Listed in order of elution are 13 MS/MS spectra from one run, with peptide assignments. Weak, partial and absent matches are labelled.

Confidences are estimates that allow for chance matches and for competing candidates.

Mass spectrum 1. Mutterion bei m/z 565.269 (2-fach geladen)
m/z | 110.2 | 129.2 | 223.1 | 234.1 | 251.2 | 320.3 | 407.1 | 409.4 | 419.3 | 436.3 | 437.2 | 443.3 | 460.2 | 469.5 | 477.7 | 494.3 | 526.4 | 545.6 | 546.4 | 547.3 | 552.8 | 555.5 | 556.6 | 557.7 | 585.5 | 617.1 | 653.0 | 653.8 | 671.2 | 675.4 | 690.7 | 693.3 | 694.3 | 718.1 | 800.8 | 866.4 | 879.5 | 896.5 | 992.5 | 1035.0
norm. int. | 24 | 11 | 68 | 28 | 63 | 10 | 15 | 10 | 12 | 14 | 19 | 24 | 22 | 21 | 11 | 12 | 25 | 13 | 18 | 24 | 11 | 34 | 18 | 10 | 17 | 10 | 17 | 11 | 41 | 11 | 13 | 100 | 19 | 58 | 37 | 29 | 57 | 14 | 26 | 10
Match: HLSVPC[Carbamidomethyl]SDSK 99%
Formula: C46H76N14O17S; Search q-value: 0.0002; Residues the ladder does not order: S3-V4, P5-C6, S7-D8, S9-K10
Annotation: 234.1 y2, 436.3 y4, 693.3 y6, 879.5 y8, 992.5 y9, 251.2 b2, 437.2 b4, 896.5 b8, 129.2 y1-H2O, 675.4 y6-H2O, 320.3 b3-H2O, 419.3 b4-H2O, 223.1 a2, 409.4 a4

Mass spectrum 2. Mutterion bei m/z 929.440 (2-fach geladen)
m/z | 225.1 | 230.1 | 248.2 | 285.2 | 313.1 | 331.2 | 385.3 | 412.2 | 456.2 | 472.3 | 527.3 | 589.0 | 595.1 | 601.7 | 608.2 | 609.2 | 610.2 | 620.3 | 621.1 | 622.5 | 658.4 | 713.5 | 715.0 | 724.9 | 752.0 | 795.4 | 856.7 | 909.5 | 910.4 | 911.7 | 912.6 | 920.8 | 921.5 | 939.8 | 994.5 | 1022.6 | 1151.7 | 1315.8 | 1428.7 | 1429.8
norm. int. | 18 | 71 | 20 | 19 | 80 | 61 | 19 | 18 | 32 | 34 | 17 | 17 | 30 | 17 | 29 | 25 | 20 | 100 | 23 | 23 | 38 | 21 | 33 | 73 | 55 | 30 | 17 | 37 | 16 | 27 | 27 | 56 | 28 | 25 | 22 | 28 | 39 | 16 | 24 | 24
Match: DNTVNYELNHSVSHTK 99%
Formula: C78H120N24O29; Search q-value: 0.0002; Residues the ladder does not order: D1-N2, N5-Y6, S11-V12
Annotation: 248.2 y2, 385.3 y3, 472.3 y4, 658.4 y6, 795.4 y7, 909.5 y8, 1022.6 y9, 1151.7 y10, 1428.7 y12, 715.0 y12++, 230.1 b2, 331.2 b3, 856.7 b15++, 313.1 b3-H2O, 412.2 b4-H2O, 527.3 b5-NH3, 920.8 precursor-H2O++, 910.4 y8 iso1, 1429.8 y12 iso1

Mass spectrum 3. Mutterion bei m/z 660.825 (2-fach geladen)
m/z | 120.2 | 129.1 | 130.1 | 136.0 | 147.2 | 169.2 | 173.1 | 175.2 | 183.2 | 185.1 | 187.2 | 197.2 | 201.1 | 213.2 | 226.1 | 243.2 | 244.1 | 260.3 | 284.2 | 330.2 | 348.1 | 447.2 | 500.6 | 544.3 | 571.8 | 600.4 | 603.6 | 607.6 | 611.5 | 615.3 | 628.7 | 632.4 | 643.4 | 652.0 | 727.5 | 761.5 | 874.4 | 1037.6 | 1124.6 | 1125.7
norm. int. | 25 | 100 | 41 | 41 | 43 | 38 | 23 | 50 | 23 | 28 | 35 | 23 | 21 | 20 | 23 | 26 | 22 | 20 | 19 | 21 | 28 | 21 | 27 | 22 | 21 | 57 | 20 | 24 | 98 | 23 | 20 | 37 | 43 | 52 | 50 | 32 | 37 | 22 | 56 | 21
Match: VPSYLEENGANK 80% or VPSYIEENGANK 20%
I/L variants: identical fragment masses.
Annotation for the first candidate: 147.2 y1, 632.4 y6, 761.5 y7, 874.4 y8, 1037.6 y9, 1124.6 y10, 611.5 y11++, 197.2 b2, 284.2 b3, 447.2 b4, 129.1 y1-H2O, 243.2 y2-H2O, 615.3 y6-NH3, 169.2 a2, 652.0 precursor-H2O++, 136.0 immonium Y, 1125.7 y10 iso1

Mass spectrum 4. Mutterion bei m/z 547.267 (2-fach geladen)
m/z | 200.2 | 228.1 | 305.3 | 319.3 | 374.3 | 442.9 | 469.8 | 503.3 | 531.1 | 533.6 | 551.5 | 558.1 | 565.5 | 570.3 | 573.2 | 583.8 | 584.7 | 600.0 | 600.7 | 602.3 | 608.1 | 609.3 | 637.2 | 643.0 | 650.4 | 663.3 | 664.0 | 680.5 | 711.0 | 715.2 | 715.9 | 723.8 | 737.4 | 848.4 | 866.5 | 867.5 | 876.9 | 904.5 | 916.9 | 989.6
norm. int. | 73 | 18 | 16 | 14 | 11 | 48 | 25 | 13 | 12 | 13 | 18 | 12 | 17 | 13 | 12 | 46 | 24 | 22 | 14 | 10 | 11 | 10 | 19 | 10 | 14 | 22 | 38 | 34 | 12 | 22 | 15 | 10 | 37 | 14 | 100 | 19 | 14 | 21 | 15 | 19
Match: NIESFEAQR 99%
Formula: C46H72N14O17; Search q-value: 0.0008; Residues the ladder does not order: N1-I2, A7-R9
Annotation: 374.3 y3, 503.3 y4, 650.4 y5, 737.4 y6, 866.5 y7, 228.1 b2, 848.4 y7-H2O, 200.2 a2, 867.5 y7 iso1

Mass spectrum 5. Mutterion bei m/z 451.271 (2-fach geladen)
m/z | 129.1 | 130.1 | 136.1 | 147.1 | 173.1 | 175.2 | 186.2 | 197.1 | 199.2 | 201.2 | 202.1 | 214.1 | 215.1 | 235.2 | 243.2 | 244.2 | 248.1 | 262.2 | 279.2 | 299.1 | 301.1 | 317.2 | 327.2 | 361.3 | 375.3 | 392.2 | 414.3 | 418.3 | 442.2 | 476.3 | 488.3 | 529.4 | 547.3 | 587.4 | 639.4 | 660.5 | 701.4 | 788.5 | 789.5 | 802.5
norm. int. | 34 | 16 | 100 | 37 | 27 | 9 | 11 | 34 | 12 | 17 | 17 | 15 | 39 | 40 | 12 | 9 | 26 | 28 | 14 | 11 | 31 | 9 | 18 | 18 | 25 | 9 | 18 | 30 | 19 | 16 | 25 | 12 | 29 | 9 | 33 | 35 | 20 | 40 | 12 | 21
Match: LSNVLIDK 99%
Formula: C40H72N10O13; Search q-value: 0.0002; Residues the ladder does not order: none
Annotation: 147.1 y1, 262.2 y2, 375.3 y3, 488.3 y4, 587.4 y5, 701.4 y6, 788.5 y7, 201.2 b2, 414.3 b4, 129.1 y1-H2O, 173.1 a2, 442.2 precursor-H2O++, 789.5 y7 iso1

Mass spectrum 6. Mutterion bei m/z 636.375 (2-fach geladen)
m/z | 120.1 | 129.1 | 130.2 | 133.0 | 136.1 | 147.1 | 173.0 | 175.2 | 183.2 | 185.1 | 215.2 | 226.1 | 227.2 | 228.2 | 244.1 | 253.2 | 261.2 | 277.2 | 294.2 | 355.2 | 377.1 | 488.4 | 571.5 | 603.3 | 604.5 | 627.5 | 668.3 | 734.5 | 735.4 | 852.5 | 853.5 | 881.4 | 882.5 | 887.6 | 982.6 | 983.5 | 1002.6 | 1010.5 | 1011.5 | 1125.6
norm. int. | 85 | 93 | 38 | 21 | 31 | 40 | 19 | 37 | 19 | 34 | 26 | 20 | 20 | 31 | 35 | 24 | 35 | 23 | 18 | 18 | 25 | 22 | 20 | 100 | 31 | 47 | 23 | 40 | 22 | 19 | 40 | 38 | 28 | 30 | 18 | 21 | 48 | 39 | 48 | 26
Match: IRDLTSIQGIR 90%
Formula: C54H98N18O17; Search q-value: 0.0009; Residues the ladder does not order: I1-R2, L4-I10
Annotation: 175.2 y1, 887.6 y8, 1002.6 y9, 253.2 b2-NH3, 668.3 b6-H2O, 627.5 precursor-H2O++

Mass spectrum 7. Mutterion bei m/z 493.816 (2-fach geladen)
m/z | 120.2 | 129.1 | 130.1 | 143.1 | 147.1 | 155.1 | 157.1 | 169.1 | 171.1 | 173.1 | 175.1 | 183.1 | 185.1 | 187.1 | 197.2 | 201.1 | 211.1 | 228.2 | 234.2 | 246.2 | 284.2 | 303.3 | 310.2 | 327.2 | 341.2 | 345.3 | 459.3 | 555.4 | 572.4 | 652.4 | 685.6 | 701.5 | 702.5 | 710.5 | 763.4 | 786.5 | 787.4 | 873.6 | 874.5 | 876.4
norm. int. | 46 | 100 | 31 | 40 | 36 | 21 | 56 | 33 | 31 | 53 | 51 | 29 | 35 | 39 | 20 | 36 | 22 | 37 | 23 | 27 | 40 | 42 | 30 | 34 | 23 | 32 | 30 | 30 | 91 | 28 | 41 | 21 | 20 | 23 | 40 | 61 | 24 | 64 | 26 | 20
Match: LSTIINVVK 99%
Formula: C45H83N11O13; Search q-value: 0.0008; Residues the ladder does not order: none
Annotation: 147.1 y1, 246.2 y2, 345.3 y3, 459.3 y4, 572.4 y5, 685.6 y6, 786.5 y7, 873.6 y8, 201.1 b2, 129.1 y1-H2O, 228.2 y2-H2O, 327.2 y3-H2O, 555.4 y5-NH3, 183.1 b2-H2O, 284.2 b3-H2O, 173.1 a2, 787.4 y7 iso1, 874.5 y8 iso1

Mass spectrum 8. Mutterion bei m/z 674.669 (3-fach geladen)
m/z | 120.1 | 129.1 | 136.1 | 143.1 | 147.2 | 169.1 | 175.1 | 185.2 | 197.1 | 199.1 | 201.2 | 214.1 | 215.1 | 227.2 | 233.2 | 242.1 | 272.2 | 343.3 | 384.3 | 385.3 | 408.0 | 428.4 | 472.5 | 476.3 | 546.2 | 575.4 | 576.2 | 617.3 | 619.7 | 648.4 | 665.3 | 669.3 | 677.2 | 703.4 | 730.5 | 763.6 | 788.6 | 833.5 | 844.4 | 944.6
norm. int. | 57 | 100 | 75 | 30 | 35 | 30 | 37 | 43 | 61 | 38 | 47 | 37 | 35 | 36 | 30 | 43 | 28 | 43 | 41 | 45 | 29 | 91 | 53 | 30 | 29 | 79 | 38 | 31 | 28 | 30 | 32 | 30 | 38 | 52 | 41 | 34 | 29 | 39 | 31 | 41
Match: KLADAGLDFYNHNLDTSK 99%
Formula: C89H136N24O30; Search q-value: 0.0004; Residues the ladder does not order: K1-L2, A3-D4, A5-L7, F9-N13, L14-D15, T16-S17
Annotation: 147.2 y1, 619.7 y10++, 242.1 b2, 428.4 b4, 669.3 b7, 730.5 b13++, 844.4 b15++, 129.1 y1-H2O, 214.1 a2, 546.2 y9++ or y5-NH3, 677.2 y6 or y11++, 120.1 immonium F, 136.1 immonium Y

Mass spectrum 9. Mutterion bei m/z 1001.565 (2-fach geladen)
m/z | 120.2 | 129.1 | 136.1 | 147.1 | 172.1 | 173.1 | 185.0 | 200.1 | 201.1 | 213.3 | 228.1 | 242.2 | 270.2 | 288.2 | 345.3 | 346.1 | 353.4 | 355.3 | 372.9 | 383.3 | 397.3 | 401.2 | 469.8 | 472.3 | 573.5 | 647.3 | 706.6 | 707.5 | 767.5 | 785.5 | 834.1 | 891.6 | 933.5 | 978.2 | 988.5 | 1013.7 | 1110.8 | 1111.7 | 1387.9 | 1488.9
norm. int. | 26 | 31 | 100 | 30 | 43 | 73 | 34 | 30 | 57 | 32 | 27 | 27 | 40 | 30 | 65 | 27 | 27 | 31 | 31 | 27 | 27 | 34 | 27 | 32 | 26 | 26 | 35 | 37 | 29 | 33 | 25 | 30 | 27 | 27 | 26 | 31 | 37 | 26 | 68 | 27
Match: AESILTPVVISNIENFKK 90%
Formula: C91H152N22O28; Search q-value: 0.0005; Residues the ladder does not order: A1-E2, P7-S11, N12-K17
Annotation: 147.1 y1, 1387.9 y12, 1488.9 y13, 201.1 b2, 288.2 b3, 401.2 b4, 1110.8 b11, 129.1 y1-H2O, 647.3 y5-H2O, 270.2 b3-H2O, 383.3 b4-H2O, 173.1 a2, 120.2 immonium F, 1111.7 b11 iso1

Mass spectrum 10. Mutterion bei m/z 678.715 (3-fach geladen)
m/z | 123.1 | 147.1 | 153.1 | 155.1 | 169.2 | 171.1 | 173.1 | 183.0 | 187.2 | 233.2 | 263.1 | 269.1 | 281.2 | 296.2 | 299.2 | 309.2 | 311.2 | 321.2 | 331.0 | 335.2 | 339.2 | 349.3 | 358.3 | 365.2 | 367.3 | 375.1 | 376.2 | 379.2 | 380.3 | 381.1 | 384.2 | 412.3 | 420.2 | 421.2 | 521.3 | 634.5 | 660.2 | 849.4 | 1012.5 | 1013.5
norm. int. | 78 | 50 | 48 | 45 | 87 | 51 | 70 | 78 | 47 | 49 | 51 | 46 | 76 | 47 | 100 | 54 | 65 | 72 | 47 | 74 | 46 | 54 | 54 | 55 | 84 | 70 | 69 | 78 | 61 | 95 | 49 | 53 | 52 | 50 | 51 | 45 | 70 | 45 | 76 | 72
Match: LSLALPVNTIYTNITC[Carbamidomethyl]LK 90%
Formula: C92H156N22O27S; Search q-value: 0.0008; Residues the ladder does not order: L1-I10, T12-N13, C16-L17
Annotation: 147.1 y1, 420.2 y3, 521.3 y4, 634.5 y5, 849.4 y7, 1012.5 y8, 173.1 a2

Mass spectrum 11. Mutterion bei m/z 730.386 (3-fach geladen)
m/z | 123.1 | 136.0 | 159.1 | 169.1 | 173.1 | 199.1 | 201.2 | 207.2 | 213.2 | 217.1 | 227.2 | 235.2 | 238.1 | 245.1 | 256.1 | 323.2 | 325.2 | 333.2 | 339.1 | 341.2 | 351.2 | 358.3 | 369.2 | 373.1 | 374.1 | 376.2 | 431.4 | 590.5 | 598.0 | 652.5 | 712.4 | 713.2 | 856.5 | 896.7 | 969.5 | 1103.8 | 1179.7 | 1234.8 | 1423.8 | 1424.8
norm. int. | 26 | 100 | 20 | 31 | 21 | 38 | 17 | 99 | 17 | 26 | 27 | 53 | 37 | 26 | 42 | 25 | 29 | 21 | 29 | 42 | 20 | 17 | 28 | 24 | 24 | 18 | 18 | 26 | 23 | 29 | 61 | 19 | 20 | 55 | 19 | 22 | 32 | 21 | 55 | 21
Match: SFYPGTIPFPLLHIDTGWK 90%
Formula: C108H153N23O26; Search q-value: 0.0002; Residues the ladder does not order: S1-F2, P4-I7, P8-F9, P10-L11, H13-G17, W18-K19
Annotation: 333.2 y2, 856.5 y7, 969.5 y8, 1179.7 y10, 590.5 y10++, 1423.8 y12, 712.4 y12++, 896.7 y16++, 652.5 y17+++, 235.2 b2, 373.1 y3-NH3, 217.1 b2-H2O, 207.2 a2, 136.0 immonium Y, 159.1 immonium W, 1424.8 y12 iso1

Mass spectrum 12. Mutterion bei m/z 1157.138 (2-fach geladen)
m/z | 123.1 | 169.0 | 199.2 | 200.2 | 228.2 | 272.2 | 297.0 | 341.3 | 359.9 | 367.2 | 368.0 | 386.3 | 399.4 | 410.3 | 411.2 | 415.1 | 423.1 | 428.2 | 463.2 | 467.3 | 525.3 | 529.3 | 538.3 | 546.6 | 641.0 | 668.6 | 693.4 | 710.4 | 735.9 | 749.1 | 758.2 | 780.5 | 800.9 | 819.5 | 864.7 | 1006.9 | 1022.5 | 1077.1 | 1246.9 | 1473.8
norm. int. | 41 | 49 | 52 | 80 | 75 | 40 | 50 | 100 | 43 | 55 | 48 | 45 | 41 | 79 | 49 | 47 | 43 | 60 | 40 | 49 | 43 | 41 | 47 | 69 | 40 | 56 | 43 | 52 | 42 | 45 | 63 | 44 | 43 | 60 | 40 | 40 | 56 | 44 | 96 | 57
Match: NLISIAVEPSESPVITQFLAGK 60%
Annotation: 1473.8 y14, 228.2 b2, 341.3 b3, 428.2 b4, 410.3 b4-H2O, 693.4 b7-H2O, 200.2 a2

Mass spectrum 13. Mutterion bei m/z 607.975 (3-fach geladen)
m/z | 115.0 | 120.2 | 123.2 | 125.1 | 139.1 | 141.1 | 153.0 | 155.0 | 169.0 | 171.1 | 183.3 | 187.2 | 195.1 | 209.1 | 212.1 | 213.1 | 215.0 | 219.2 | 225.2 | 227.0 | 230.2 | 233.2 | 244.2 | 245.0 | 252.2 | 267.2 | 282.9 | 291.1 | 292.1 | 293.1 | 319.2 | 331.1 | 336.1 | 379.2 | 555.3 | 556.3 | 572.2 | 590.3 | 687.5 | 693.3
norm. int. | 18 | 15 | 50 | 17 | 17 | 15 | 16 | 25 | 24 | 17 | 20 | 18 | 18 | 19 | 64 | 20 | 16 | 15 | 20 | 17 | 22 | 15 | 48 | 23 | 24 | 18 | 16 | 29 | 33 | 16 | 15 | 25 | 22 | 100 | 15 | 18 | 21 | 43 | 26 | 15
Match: MGFIEDVETIMAQIPK 90%
Formula: C81H132N18O25S2; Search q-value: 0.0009; Residues the ladder does not order: M1-F3, I4-D6, V7-M11, A12-I14, P15-K16
Annotation: 244.2 y2, 556.3 y5, 336.1 b3, 693.3 b6, 171.1 b2-H2O, 687.5 y6 or y12++, 120.2 immonium F

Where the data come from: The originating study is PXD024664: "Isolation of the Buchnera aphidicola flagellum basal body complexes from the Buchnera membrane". organism=Buchnera aphidicola str. APS (Acyrthosiphon pisum). Tests a procedure to isolate flagellum basal body complexes from the membrane of the aphid endosymbiont Buchnera aphidicola. Samples were taken at five successive purification steps (lysate, pH 10, first spin, third spin, final pellet) and analysed by proteomics to follow the enrichment of flagellum-related proteins. Buchnera cells isolated from pea aphids, lysed (lysozyme, EDTA, Triton, DNase), pH 10, 5000g spins, 30,000g pellet in TET buffer; SDS-PAGE bands excised; C18 nanoLC-MS/MS on Orbitrap Fusion, HCD; SEQUEST/Proteome Discoverer. Conditions of this sample: strain: APS (symbiont of Acyrthosiphon pisum); material: Buchnera cells isolated from pea aphids; host: Acyrthosiphon pisum line LSR1, 4th instar. Protein digestion was performed with trypsin. Instrument | Orbitrap Fusion. Fragments were measured at unit resolution, so match them within 0.5 m/z.